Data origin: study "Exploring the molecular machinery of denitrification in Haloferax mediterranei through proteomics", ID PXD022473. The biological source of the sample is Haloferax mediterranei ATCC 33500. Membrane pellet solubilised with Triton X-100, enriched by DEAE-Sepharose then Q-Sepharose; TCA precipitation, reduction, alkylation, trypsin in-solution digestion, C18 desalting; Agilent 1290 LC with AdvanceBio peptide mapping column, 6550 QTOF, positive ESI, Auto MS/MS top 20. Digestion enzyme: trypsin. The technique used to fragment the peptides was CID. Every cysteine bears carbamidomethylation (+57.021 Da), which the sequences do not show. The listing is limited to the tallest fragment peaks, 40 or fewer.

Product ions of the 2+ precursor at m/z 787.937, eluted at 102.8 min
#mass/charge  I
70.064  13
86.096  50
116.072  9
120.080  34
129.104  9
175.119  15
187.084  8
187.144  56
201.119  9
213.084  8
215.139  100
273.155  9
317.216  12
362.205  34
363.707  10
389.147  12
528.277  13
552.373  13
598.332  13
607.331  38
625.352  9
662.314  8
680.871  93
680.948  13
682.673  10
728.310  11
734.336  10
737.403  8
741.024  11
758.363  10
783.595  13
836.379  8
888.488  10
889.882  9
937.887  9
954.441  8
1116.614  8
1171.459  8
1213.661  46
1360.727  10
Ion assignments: 317.216: y3 +GLK, 888.488: y8, 1116.614: y10 +DL, 1213.661: y11 +P, 607.331: y11²⁺, 1360.727: y12 +F, 680.871: y12²⁺, 737.403: y13²⁺ +I, 215.139: b2 +TI, 362.205: b3 +F, 598.332: y11-H2O²⁺, 187.144: a2, 213.084: int PD, 70.064: immonium P, 86.096: immonium L/I, 120.080: immonium F
First choice: TIFPDLEIDTLGLK
Certainty: strong
Other candidates: none
Mods: none
Molecular formula: C73H119N15O23
Matched intensity: 69%
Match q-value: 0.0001
Precursor neutral mass: 1573.859 Da
Order taken from the database: D5-L6, E7-L11, G12-K14